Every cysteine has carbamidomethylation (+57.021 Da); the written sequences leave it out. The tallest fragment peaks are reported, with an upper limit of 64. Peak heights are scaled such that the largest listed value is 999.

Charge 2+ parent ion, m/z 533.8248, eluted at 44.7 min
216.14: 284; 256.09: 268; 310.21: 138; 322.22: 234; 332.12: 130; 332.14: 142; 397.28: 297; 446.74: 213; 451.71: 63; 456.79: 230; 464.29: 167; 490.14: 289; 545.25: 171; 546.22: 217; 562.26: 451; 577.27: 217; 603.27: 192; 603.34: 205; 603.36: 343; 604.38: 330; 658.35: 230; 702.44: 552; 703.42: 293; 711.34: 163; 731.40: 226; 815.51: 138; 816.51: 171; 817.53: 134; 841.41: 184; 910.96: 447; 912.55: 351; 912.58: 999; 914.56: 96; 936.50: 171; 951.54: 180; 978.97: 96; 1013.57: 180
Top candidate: GPPIVALLMR, good, 90%
Chemical formula: C49H87N13O11S; Theoretical neutral mass: 1065.6369 Da; Mass error: -1.7 ppm; Matched intensity: 30%; Cleavages seen: 4 of 9; Measured neutral mass: 1065.635 Da
Peak identities:
216.14: 284 unassigned; 256.09: 268 unassigned; 310.21: 138 unassigned; 322.22: 234 unassigned; 332.12: 130 unassigned; 332.14: 142 unassigned; 397.28: 297 internal IVAL; 446.74: 213 unassigned; 451.71: 63 unassigned; 456.79: 230 y8^2; 464.29: 167 b5; 490.14: 289 unassigned; 545.25: 171 unassigned; 546.22: 217 unassigned; 562.26: 451 unassigned; 577.27: 217 unassigned; 603.27: 192 unassigned; 603.34: 205 unassigned; 603.36: 343 y5; 604.38: 330 unassigned; 658.35: 230 unassigned; 702.44: 552 y6; 703.42: 293 unassigned; 711.34: 163 unassigned; 731.40: 226 unassigned; 815.51: 138 y7; 816.51: 171 unassigned; 817.53: 134 unassigned; 841.41: 184 unassigned; 910.96: 447 unassigned; 912.55: 351 unassigned; 912.58: 999 y8; 914.56: 96 unassigned; 936.50: 171 unassigned; 951.54: 180 unassigned; 978.97: 96 unassigned; 1013.57: 180 unassigned

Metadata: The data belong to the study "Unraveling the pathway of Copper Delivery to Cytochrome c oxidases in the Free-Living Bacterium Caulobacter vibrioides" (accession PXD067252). The specimen is from Caulobacter vibrioides NA1000. Digestion protease: trypsin. Acquisition was done on timsTOF Pro.